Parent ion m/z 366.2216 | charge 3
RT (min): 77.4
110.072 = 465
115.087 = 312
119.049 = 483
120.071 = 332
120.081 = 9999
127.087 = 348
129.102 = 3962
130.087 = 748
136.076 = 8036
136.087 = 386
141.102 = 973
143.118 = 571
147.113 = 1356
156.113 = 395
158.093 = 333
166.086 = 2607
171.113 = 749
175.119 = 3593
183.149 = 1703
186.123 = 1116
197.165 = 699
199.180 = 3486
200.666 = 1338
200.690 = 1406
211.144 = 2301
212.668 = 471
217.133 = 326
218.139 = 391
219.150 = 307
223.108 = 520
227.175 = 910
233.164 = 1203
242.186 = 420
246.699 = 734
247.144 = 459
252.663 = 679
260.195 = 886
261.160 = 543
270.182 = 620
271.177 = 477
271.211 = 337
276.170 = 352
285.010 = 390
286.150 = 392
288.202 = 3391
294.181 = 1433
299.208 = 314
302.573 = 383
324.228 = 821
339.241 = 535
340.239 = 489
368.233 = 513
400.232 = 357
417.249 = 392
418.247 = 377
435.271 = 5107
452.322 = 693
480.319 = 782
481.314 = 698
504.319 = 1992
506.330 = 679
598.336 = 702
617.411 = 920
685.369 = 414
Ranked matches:
1. (+57.02)-KLLSYFIR	25%
2. K(+57.02)LLSYFIR	5%
Positional isomers that this scan does not fully resolve.
Measured neutral mass: 1095.643 Da
Fragment ions (top candidate): 120.08 [imm F]; 136.08 [imm Y]; 141.10 [b_2-H2O++]; 158.09 [y_1-NH3]; 175.12 [y_1]; 186.12 [b_1]; 199.18 [internal LL-CO]; 218.14 [y_3++]; 227.18 [internal LL]; 233.16 [internal FI-CO]; 261.16 [internal FI]; 271.18 [y_2-NH3]; 271.21 [a_2]; 288.20 [y_2]; 299.21 [b_2]; 418.25 [y_3-NH3]; 435.27 [y_3]; 481.31 [b_4-H2O]; 598.34 [y_4]; 685.37 [y_5]

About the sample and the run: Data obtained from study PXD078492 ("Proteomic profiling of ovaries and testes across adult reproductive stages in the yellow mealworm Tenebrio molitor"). The sample was taken from Tenebrio molitor. Sample conditions: material: ovary; time: 1 days post-eclosion. The protein sample was treated with trypsin for digestion. Setup: Q Exactive HF, HCD.